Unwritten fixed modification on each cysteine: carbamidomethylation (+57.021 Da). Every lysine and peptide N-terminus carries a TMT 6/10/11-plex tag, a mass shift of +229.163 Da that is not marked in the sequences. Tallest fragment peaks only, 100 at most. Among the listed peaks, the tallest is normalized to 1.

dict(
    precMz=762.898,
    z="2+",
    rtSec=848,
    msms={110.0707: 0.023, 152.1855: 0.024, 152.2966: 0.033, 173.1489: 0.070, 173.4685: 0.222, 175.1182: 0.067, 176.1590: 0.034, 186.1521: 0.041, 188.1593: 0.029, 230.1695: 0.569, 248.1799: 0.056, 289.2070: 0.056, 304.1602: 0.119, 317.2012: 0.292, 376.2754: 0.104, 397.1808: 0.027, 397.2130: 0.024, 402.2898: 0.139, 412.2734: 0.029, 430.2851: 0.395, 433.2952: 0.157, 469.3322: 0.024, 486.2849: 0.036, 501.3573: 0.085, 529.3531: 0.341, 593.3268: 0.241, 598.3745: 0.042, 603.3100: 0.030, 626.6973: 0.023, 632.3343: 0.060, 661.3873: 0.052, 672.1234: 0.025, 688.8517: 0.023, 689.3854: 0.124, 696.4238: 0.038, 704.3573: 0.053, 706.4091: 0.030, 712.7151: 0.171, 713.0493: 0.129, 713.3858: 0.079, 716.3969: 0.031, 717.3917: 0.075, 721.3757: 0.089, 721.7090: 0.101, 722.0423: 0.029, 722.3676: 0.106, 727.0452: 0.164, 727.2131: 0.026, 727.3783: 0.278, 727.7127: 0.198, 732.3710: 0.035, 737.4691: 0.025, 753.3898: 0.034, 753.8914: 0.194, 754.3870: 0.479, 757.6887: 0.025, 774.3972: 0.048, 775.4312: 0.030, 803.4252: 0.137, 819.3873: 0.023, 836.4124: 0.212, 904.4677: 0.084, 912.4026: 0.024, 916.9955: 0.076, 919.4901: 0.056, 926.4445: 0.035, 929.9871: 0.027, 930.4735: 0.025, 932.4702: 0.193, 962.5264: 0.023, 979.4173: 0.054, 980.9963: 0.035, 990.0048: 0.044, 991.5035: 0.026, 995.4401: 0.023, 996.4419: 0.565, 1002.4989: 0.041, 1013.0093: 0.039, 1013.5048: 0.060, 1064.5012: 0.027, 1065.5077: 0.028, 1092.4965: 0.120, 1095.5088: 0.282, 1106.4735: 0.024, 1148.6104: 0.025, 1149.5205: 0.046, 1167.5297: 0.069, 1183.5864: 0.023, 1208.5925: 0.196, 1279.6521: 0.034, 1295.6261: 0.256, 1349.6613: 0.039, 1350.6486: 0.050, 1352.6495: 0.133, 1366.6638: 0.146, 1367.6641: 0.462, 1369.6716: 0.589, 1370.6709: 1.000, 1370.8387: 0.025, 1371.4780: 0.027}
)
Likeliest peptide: SLVCNECGK 99%
Modifications: only the fixed ones
Chemical formula: C57[13C]8H111N15[15N]2O20S2
Calculated monoisotopic mass: 1523.7842 Da
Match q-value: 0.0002
Source protein: C2H2-type domain-containing protein (CTHT_0063690, G0SEG7)
Order not fixed by the main ion series: none
Interpreted peaks:
* 376.2754 = y1
* 433.2952 = y2
* 593.3268 = y3
* 722.3676 = y4
* 836.4124 = y5
* 996.4419 = y6
* 1095.5088 = y7
* 1208.5925 = y8
* 317.2012 = b1
* 430.2851 = b2
* 529.3531 = b3
* 689.3854 = b4
* 803.4252 = b5
* 932.4702 = b6
* 1092.4965 = b7
* 1149.5205 = b8
* 704.3573 = y4-H2O
* 819.3873 = y5-NH3
* 979.4173 = y6-NH3
* 412.2734 = b2-H2O
* 289.2070 = a1
* 402.2898 = a2
* 501.3573 = a3
* 661.3873 = a4
* 775.4312 = a5
* 904.4677 = a6
* 1064.5012 = a7
* 753.8914 = p-H2O^2
* 754.3870 = p-NH3^2
* 230.1695 = whole tag
* 1065.5077 = a7 iso1

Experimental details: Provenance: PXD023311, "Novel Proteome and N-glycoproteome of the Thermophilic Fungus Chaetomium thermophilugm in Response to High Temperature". In terms of species, the sample is from Thermochaetoides thermophila. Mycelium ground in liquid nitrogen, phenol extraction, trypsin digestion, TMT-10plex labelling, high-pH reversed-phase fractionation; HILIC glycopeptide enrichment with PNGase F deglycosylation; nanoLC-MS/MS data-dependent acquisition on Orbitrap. Sample details: strain: CGMCC 3.17990; material: mycelium; medium: CCM medium; time: 3 days growth; temperature: 30, 50 and 55 °C mixed in one TMT set; fraction: 3. Proteins were digested with trypsin. The instrument in this experiment was Q Exactive Plus; ions were fragmented by HCD.